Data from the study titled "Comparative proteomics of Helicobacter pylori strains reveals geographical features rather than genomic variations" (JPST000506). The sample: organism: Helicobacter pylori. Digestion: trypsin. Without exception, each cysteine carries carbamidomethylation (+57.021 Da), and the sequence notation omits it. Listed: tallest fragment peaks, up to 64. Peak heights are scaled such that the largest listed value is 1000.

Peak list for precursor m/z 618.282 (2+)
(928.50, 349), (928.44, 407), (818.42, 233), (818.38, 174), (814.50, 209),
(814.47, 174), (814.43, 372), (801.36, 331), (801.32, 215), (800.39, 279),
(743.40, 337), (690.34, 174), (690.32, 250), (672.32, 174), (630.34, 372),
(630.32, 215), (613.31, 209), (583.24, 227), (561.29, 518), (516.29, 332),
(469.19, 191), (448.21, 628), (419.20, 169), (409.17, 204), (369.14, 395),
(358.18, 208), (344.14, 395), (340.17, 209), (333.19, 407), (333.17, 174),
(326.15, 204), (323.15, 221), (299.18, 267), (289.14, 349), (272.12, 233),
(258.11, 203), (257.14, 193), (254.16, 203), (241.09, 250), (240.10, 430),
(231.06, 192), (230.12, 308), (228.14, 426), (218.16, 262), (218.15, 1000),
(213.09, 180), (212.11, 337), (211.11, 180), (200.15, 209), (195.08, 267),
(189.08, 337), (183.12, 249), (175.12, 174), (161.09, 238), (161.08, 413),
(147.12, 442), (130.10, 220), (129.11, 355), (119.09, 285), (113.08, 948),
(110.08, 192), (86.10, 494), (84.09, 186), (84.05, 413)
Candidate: GMTQQELDDAK - 0.99
Mods: none; Share of listed intensity explained: 20%; Bonds covered: 6 of 10; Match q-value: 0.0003; Protein match: Non-peptidase homolog YmxG (ymxG, O25371); Observed mass: 1234.549 Da
Ions assigned: 218.15 -> y2, 333.17 -> y3, 448.21 -> y4, 561.29 -> y5, 672.32 -> y6-H2O, 690.34 -> y6, 800.39 -> y7-H2O, 801.36 -> y7-NH3, 818.38 -> y7, 928.44 -> y8-H2O